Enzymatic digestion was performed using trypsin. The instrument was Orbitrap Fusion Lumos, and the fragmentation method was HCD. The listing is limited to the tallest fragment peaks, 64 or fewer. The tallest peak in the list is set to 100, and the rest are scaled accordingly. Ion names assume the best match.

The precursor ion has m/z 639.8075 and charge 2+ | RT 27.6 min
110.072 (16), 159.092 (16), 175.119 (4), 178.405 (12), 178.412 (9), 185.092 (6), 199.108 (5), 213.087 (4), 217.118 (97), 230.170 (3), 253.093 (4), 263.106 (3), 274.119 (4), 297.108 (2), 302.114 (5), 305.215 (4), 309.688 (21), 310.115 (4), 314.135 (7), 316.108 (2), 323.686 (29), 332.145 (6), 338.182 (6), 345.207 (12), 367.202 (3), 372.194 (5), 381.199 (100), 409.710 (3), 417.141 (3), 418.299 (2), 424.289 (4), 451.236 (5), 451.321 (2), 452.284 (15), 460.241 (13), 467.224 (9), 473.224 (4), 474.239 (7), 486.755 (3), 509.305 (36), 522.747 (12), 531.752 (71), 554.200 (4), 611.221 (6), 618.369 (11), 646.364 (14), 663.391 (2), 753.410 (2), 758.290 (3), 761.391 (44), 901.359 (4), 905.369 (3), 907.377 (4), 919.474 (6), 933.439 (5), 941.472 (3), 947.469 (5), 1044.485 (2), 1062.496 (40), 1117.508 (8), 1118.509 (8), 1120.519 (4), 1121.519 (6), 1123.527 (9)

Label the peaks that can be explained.
217.118 y2 +PT
332.145 y3 +D
452.284 b1 +(+304.21)-F
509.305 b2 +G
646.364 b3 +H
761.391 b4 +D
381.199 b4^2+
947.469 b5 +W
474.239 b5^2+
1062.496 b6 +D
531.752 b6^2+
199.108 y2-18
314.135 y3-18
372.194 b4-18^2+
1044.485 b6-18
522.747 b6-18^2+
424.289 a1
618.369 a3
919.474 a5
185.092 internal DP-28
213.087 internal DP
253.093 internal HD
274.119 internal DW-28
302.114 internal DW
310.115 internal GHD
417.141 internal DWD
554.200 internal HDWD
110.072 imm(H)
159.092 imm(W)
305.215 whole tag

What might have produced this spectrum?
{"(+304.21)-FGHDWDPT": 0.99}